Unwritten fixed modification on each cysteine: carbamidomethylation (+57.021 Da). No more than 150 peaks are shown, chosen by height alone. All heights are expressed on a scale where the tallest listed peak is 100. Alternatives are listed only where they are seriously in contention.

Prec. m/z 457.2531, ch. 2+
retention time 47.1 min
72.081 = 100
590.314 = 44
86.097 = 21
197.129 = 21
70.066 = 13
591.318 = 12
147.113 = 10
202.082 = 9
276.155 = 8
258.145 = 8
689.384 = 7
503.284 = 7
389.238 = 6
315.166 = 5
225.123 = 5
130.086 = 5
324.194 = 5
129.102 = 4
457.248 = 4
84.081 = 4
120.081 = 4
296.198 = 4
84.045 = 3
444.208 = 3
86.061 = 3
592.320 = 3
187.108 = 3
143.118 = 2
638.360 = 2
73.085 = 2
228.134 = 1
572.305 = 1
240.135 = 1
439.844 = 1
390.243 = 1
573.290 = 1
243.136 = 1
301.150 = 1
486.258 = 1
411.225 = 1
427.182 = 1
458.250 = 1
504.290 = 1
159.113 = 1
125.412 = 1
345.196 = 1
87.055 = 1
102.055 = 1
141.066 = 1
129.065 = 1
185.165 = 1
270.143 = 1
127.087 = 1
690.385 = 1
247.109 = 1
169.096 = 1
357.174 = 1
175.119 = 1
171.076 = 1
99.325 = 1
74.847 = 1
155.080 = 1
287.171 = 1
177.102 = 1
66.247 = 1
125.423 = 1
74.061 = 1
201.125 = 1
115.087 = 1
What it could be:
  [Gln->pyro-Glu]-QLVSNLEK, 0.99
Modifications: cyclisation to pyroglutamate on the N-terminus
Precursor error: +0.0 ppm
Bonds covered: 6 of 7
Protein: Myosin-11 (MYH11, P35749)
Taxon: Homo sapiens
Neutral mass: 912.492 Da
Stretches of unproven order: Q1-L2
Peak labels:
72.08  Imm-V
73.09  Imm-V isotope
84.05  a1
84.08  Imm-K-17
86.10  Imm-L/I
87.06  Imm-N
102.06  Imm-E
129.10  y1-18
130.09  y1-17
147.11  y1
159.11  internal VS-28
169.10  internal VS-18
187.11  internal VS
197.13  a2
202.08  internal SN
225.12  b2
228.13  internal NL
243.14  y4-18^2
258.15  y2-18
276.16  y2
296.20  a3
301.15  internal VSN
315.17  internal SNL
324.19  b3
345.20  y6^2
389.24  y3
390.24  y3 isotope
411.23  b4
444.21  internal SNLE
486.26  y4-17
503.28  y4
504.29  y4 isotope
572.31  y5-18
573.29  y5-17
590.31  y5
591.32  y5 isotope
592.32  y5 2nd isotope
638.36  b6
689.38  y6
690.39  y6 isotope

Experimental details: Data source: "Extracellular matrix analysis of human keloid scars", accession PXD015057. The sample is from Homo sapiens. Digestion: trypsin. Instrument used: Q Exactive.